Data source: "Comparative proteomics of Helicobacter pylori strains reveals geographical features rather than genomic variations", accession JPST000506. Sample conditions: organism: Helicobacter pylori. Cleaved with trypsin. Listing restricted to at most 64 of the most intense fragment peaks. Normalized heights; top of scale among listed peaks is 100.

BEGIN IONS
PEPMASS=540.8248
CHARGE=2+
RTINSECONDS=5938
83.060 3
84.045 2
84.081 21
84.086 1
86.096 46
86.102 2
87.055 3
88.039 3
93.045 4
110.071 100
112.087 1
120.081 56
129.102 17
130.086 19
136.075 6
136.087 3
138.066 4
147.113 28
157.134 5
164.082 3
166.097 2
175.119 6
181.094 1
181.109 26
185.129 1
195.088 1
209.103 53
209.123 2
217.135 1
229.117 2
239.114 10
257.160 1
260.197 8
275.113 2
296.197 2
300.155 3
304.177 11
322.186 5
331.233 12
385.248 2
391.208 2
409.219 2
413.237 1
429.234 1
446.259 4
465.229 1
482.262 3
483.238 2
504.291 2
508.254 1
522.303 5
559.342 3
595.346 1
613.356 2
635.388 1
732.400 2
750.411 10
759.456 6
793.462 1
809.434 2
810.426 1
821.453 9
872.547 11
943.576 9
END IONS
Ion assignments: 147.113 = y_1 +K, 260.197 = y_2 +L, 331.233 = y_3 +A, 446.259 = y_4 +D, 559.342 = y_5 +L, 759.456 = y_7 +SL, 872.547 = y_8 +L, 943.576 = y_9 +A, 209.103 = b_2 +HA, 322.186 = b_3 +L, 409.219 = b_4 +S, 522.303 = b_5 +L, 635.388 = b_6 +L, 750.411 = b_7 +D, 821.453 = b_8 +A, 129.102 = y_1-H2O, 130.086 = y_1-NH3, 429.234 = y_4-NH3, 304.177 = b_3-H2O, 391.208 = b_4-H2O, 504.291 = b_5-H2O, 732.400 = b_7-H2O, 181.109 = a_2, 157.134 = internal AL-CO, 185.129 = internal AL, 229.117 = internal LD, 300.155 = internal LDA, 413.237 = internal LLDA, 84.081 = immonium K-NH3, 86.096 = immonium L/I, 88.039 = immonium D, 110.071 = immonium H
Likeliest peptide: HALSLLDALK
Certainty: more likely than not
Also possible: HAISLLDALK [less likely]
The sequence fits with Ile and with Leu.
Precursor neutral mass: 1079.635 Da